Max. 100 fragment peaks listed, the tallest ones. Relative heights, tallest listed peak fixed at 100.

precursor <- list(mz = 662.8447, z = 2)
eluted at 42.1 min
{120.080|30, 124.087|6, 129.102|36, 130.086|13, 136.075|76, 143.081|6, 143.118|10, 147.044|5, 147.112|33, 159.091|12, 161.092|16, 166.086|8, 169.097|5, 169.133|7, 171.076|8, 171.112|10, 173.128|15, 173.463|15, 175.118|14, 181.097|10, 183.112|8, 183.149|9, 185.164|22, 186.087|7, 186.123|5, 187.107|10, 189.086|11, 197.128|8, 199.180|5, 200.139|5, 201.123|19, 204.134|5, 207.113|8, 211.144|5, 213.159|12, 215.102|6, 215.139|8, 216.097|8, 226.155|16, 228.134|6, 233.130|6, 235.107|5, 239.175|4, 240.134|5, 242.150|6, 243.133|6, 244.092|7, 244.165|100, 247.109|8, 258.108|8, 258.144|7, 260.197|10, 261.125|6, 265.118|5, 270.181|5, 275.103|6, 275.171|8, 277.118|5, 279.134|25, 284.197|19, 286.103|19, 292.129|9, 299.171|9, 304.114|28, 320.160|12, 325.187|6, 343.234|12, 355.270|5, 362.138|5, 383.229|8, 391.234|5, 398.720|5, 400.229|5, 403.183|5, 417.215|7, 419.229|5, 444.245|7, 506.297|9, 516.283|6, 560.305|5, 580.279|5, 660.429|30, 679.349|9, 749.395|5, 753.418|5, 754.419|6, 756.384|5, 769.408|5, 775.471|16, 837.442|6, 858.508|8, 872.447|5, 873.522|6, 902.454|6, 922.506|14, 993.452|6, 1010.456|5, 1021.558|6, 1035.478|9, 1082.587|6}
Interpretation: TSDVM[+15.9949]LGVYVPK
Assignment confidence: 0.99
Not ruled out: none
Mods: oxidation on M5 | Chemical formula: C59H97N13O19S | Theoretical neutral mass: 1323.6744 Da | Backbone bonds with an ion: 8 of 11
Annotated peaks:
  129.102 y1-H2O
  130.086 y1-NH3
  136.075 Y immonium
  147.112 y1
  161.092 a2
  171.076 b2-H2O
  189.086 b2
  226.155 y2-H2O
  244.165 y2
  270.181 internal-LGV
  286.103 b3-H2O
  304.114 b3
  320.160 internal-GVY
  343.234 y3
  362.138 internal-DVM[+15.9949]
  403.183 b4
  417.215 internal-VM[+15.9949]LG
  419.229 internal-GVYV
  506.297 y4
  775.471 y7
  858.508 y8-CH4SO
  922.506 y8

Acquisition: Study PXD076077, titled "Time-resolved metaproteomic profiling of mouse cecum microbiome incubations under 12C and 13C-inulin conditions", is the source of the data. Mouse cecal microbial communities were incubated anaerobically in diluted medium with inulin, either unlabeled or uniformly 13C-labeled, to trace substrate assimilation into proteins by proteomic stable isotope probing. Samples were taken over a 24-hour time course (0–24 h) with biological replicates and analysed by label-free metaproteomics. Cecal microbial cells incubated anaerobically at 37 °C in 10-fold diluted Gifu medium with 4 g/l inulin or U-13C-inulin; proteins trypsin-digested; label-free DDA LC-MS/MS on Orbitrap Fusion. Digestion protease: trypsin. Spectra from Orbitrap Fusion, fragmentation method HCD.